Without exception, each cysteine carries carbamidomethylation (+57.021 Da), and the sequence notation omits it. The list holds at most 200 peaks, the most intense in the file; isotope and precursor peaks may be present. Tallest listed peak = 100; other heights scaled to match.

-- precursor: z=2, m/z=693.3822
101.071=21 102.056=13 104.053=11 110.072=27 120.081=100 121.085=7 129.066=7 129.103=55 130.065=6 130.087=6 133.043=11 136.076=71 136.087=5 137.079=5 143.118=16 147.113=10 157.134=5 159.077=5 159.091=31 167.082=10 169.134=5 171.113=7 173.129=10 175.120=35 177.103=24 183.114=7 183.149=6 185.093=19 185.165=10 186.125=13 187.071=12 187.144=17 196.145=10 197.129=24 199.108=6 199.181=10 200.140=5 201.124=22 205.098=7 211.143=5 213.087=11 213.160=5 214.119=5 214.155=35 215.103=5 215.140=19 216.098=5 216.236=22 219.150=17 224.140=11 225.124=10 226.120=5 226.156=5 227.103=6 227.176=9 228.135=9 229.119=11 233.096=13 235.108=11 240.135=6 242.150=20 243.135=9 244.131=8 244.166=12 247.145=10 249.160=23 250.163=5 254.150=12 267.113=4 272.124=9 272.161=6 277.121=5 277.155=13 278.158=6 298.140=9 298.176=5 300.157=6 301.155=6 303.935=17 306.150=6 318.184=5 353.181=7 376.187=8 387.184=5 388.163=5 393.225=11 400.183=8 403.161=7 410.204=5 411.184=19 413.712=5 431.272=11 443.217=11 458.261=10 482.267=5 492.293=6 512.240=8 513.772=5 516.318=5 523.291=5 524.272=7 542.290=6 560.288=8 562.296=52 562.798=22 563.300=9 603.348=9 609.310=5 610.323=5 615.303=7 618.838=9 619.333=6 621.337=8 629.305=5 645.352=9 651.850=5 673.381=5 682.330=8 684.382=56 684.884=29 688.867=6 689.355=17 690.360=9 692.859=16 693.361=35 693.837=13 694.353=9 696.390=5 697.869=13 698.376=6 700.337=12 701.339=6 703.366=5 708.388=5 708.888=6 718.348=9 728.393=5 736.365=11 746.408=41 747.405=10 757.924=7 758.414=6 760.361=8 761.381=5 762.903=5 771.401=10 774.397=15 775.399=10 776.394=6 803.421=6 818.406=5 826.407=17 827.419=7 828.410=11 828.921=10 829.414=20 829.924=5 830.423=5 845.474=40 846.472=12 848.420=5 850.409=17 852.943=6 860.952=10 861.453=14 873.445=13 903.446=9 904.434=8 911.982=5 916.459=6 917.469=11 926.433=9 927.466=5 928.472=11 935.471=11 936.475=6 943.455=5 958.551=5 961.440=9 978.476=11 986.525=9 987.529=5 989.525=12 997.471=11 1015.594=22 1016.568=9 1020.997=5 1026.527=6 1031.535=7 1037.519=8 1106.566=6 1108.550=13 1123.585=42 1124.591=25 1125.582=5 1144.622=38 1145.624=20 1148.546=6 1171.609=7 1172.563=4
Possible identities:
1. QIEGLVTEVLER [probable]
Modified residues: none; Monoisotopic mass: 1384.7562 Da; Precursor mass error: -4.6 ppm; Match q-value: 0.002; Neutral mass: 1384.750 Da
Assignments:
101.071	a(1)
102.056	immonium E
175.120	y(1)
214.155	a(2)
224.140	b(2)-H2O
225.124	b(2)-NH3
242.150	b(2)
300.157	int IEG
353.181	b(3)-H2O
410.204	b(4)-H2O
411.184	b(4)-NH3
516.318	y(4)
523.291	b(5)-H2O
524.272	b(5)-NH3
645.352	y(5)
684.382	parent-H2O++
684.884	parent-H2O++ iso1
728.393	y(6)-H2O
746.408	y(6)
747.405	y(6) iso1
845.474	y(7)
846.472	y(7) iso1
958.551	y(8)
1015.594	y(9)
1144.622	y(10)
1145.624	y(10) iso1

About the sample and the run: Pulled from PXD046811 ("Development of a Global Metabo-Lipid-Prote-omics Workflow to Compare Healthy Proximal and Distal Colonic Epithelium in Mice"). Derived from Mus musculus. Sample conditions: genotype: wild type; health: healthy. Digestion enzyme: trypsin. These are HCD spectra acquired on Q Exactive HF-X.